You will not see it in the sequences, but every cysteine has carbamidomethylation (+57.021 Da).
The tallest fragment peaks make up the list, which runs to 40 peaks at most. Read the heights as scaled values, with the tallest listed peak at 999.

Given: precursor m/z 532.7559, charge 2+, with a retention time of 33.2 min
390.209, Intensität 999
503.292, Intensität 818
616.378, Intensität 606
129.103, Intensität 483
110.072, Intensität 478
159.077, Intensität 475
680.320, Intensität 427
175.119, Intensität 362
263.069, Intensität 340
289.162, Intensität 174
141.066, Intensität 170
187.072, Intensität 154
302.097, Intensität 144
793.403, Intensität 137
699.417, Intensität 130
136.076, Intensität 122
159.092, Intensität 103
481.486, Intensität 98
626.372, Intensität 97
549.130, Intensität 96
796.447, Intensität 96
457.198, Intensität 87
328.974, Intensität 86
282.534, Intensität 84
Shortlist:
* GEDM[Oxidation]LITGGR 0.99
Modifications: oxidation on M4 | Molecular formula: C42H73N13O17S | Calculated monoisotopic mass: 1063.4968 Da | Mass error: +0.4 ppm | Share of listed intensity explained: 62% | Backbone bonds with an ion: 7 of 9 | Precursor neutral mass: 1063.497 Da
Fragment matches: 390.209 = y4 | 503.292 = y5 | 616.378 = y6 | 159.077 = a2 | 175.119 = y1 | 263.069 = int DM[Oxidation] | 289.162 = y3 | 187.072 = b2 | 302.097 = b3 | 699.417 = y7-CH4SO

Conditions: Species of origin: Homo sapiens. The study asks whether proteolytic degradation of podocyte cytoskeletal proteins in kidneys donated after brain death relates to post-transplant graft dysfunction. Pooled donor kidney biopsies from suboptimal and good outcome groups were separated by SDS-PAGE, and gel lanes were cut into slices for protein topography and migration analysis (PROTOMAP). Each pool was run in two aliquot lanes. Cleavage enzyme: trypsin. Tandem mass spectra were obtained on Q Exactive HF.